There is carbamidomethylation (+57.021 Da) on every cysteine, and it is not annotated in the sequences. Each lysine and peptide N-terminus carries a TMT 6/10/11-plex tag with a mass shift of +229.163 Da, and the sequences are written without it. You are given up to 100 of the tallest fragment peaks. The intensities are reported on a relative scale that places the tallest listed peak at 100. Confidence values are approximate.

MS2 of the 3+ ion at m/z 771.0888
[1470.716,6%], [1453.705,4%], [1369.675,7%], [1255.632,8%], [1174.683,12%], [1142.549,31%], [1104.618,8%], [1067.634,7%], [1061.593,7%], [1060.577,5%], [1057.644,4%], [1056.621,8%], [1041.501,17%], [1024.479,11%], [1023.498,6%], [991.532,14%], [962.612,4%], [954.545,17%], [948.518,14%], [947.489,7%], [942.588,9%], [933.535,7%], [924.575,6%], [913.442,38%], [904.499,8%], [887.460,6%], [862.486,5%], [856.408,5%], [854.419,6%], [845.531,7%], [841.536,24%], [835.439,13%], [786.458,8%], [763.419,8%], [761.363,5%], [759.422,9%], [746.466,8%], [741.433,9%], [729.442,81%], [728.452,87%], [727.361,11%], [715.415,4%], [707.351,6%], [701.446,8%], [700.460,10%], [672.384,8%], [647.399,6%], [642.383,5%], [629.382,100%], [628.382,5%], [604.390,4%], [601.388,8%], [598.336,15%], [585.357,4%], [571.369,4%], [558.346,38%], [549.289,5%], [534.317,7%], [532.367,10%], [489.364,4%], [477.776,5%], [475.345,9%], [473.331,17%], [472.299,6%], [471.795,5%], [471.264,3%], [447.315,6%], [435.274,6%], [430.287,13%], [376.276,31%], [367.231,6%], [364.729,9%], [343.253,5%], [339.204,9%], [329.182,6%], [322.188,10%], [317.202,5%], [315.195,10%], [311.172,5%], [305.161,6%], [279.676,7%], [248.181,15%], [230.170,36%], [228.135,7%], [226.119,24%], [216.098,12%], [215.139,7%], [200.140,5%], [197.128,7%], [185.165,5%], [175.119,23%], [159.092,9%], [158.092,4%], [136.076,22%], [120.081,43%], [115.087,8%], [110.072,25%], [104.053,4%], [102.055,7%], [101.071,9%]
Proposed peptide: SLQAVITNLTQGEEYLFR
Reliability: secure, 99%
Molecular formula: C101[13C]4H168N25[15N]O32 | Monoisotopic mass: 2310.2423 Da | Matched intensity: 53% | Bonds covered: 15 of 17 | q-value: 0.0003 | Organism: Homo sapiens | Measured neutral mass: 2310.245 Da
Peak labels: 629.382 = b4+ | 728.452 = b5+ | 120.081 = immonium F | 558.346 = b3+ | 913.442 = y7+ | 230.170 = tag ion | 1142.549 = y9+ | 841.536 = b6+ | 175.119 = y1+ | 136.076 = immonium Y | 1041.501 = y8+ | 598.336 = y4+ | 430.287 = b2+ | 216.098 = int. TN | 1024.479 = y8-NH3+ | 700.460 = a5+ | 322.188 = y2+ | 942.588 = b7+ | 101.071 = immonium Q | 1255.632 = y10+ | 1056.621 = b8+ | 601.388 = a4+ | 215.139 = int. IT | 1369.675 = y11+ | 228.135 = int. NL | 197.128 = int. IT-H2O | 102.055 = immonium E | 435.274 = y3+ | 305.161 = y2-NH3+ | 924.575 = b7-H2O+ | 1023.498 = y8-H2O+ | 329.182 = int. ITN | 1470.716 = y12+ | 317.202 = b1+ | 311.172 = int. ITN-H2O | 200.140 = int. NL-CO | 158.092 = y1-NH3+ | 1453.705 = y12-NH3+
Probably mixed in: LGFSEVELVQMVVDGVK [z=3] - 376.276 = y1+ | 475.345 = y2+ | 532.367 = y3+ | 746.466 = y5+ | 763.419 = b5+ | 845.531 = y6+ | 862.486 = b6+ | 991.532 = b7+ | 1104.618 = b8+

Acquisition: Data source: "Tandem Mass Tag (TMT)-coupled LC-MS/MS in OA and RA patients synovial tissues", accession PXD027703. Derived from Homo sapiens. Enzyme: trypsin. Note that the data were acquired on Q Exactive with HCD fragmentation.